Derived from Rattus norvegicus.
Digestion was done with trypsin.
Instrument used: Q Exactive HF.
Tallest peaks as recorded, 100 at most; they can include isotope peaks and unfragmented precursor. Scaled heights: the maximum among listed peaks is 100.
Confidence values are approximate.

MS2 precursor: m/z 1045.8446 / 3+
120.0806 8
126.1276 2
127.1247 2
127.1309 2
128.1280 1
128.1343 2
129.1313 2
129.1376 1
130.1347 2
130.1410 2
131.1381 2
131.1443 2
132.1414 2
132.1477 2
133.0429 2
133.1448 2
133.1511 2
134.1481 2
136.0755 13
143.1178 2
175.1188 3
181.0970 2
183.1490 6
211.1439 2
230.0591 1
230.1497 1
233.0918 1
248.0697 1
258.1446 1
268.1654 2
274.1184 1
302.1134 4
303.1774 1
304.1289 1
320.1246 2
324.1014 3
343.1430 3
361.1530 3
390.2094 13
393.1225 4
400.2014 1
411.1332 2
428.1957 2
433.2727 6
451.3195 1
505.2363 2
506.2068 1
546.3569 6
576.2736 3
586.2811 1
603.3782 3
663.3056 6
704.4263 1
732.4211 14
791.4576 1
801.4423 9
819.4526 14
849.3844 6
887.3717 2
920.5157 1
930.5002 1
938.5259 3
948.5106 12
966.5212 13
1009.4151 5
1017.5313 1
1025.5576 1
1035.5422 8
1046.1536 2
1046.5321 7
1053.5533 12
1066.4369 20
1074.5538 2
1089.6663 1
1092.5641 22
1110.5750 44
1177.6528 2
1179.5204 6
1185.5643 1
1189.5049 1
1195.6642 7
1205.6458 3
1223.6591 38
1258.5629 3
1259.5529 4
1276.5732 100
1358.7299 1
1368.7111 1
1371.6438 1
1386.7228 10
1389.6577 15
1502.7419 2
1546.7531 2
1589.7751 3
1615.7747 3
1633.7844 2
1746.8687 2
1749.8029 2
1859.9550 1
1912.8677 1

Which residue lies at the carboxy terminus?
The residue is arginine (R).

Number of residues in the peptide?
A total of 25 residues.

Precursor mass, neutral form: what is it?
The calculation (m/z − 1.00728) × 3 returns 3134.512 Da.

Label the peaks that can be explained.
175.1188 y1, 303.1774 y2, 390.2094 y3, 505.2363 y4, 576.2736 y5, 663.3056 y6, 849.3844 y7, 1009.4151 y8, 1066.4369 y9, 1179.5204 y10, 1276.5732 y11, 1389.6577 y12, 1502.7419 y13, 1589.7751 y14, 1749.8029 y15, 1912.8677 y16, 433.2727 b1, 546.3569 b2, 603.3782 b3, 732.4211 b4, 819.4526 b5, 966.5212 b6, 1053.5533 b7, 1110.5750 b8, 1223.6591 b9, 1386.7228 b10, 1546.7531 b11, 1633.7844 b12, 1746.8687 b13, 1859.9550 b14, 1258.5629 y11-H2O, 1259.5529 y11-NH3, 1371.6438 y12-H2O, 801.4423 b5-H2O, 948.5106 b6-H2O, 1035.5422 b7-H2O, 1092.5641 b8-H2O, 1205.6458 b9-H2O, 1368.7111 b10-H2O, 1615.7747 b12-H2O, 704.4263 a4, 791.4576 a5, 938.5259 a6, 1025.5576 a7, 1195.6642 a9, 1358.7299 a10, 183.1490 internal LP-CO, 211.1439 internal LP, 230.0591 internal C[+57.0215]S-H2O, 248.0697 internal C[+57.0215]S, 258.1446 internal SGI, 268.1654 internal PLG, 274.1184 internal WS, 324.1014 internal YC[+57.0215], 343.1430 internal C[+57.0215]SL-H2O, 361.1530 internal C[+57.0215]SL, 393.1225 internal YC[+57.0215]S-H2O, 411.1332 internal YC[+57.0215]S, 428.1957 internal PLGC[+57.0215], 120.0806 imm F, 133.0429 imm C(cam), 136.0755 imm Y, 126.1276 reporter ion, 127.1247 reporter ion, 127.1309 reporter ion, 128.1280 reporter ion, 128.1343 reporter ion, 129.1313 reporter ion, 129.1376 reporter ion, 130.1347 reporter ion, 130.1410 reporter ion, 131.1381 reporter ion, 131.1443 reporter ion, 132.1414 reporter ion, 132.1477 reporter ion, 133.1448 reporter ion, 133.1511 reporter ion, 134.1481 reporter ion

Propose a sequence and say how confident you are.
[+304.2071]-QLGESFSGIYC[+57.0215]SLLPLGC[+57.0215]WSADSQR (99%)

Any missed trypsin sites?
Zero.